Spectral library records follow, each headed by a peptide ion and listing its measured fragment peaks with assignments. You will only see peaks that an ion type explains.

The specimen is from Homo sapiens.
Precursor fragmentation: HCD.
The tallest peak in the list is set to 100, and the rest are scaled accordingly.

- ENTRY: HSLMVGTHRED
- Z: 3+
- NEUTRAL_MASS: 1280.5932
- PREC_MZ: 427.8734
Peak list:
mz[110.072] = 98 <imm(H)>
mz[173.129] = 19 <internal SL-CO>
mz[201.124] = 13 <internal SL>
mz[225.099] = 40 <b2>
mz[278.629] = 33 <y4^2+>
mz[320.175] = 11 <b3-H2O>
mz[329.152] = 15 <y5^2+>
mz[332.166] = 10 <internal SLM>
mz[338.183] = 45 <b3>
mz[357.663] = 25 <y6^2+>
mz[407.198] = 13 <y7^2+>
mz[419.189] = 25 <y3>
mz[421.869] = 50 <prec-H2O^3+>
mz[441.228] = 16 <a4>
mz[451.213] = 15 <b4-H2O>
mz[469.224] = 79 <b4>
mz[472.720] = 10 <y8^2+>
mz[529.263] = 6 <y9^2+>
mz[556.249] = 59 <y4>
mz[568.293] = 10 <b5>
mz[572.776] = 15 <y10^2+>
mz[625.316] = 10 <b6>
mz[657.298] = 28 <y5>
mz[696.308] = 23 <y6-H2O>
mz[714.317] = 100 <y6>
mz[795.375] = 9 <y7-H2O>
mz[813.388] = 28 <y7>
mz[944.433] = 15 <y8>
END
Confidence: high

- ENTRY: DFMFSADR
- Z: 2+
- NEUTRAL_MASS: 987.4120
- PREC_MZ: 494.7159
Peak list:
mz[120.082] = 18 <imm(F)>
mz[158.094] = 3 <y1-NH3>
mz[175.120] = 24 <y1>
mz[235.109] = 100 <a2>
mz[251.123] = 11 <internal FM-CO>
mz[263.104] = 39 <b2>
mz[273.122] = 5 <y2-NH3>
mz[279.120] = 4 <internal FM>
mz[361.186] = 7 <y3>
mz[394.145] = 4 <b3>
mz[431.192] = 3 <y4-NH3>
mz[448.217] = 40 <y4>
mz[577.275] = 5 <y5-H2O>
mz[595.287] = 84 <y5>
mz[709.303] = 2 <y6-NH3>
mz[726.327] = 64 <y6>
END
Confidence: high

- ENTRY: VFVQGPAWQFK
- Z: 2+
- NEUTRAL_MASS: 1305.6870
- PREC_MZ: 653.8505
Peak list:
mz[101.071] = 12 <imm(Q)>
mz[120.081] = 56 <imm(F)>
mz[129.102] = 13 <y1-H2O>
mz[130.086] = 6 <y1-NH3>
mz[147.113] = 12 <y1>
mz[159.092] = 8 <imm(W)>
mz[169.097] = 6 <internal PA>
mz[219.149] = 93 <a2>
mz[228.134] = 16 <internal VQ>
mz[247.144] = 100 <b2>
mz[294.181] = 14 <y2>
mz[346.212] = 11 <b3>
mz[404.232] = 8 <y3-H2O>
mz[405.210] = 8 <y3-NH3>
mz[422.239] = 12 <y3>
mz[608.317] = 15 <y4>
mz[776.409] = 26 <y6>
mz[833.429] = 73 <y7>
mz[944.462] = 35 <y8-NH3>
mz[961.495] = 13 <y8>
mz[1060.557] = 27 <y9>
END
Confidence: high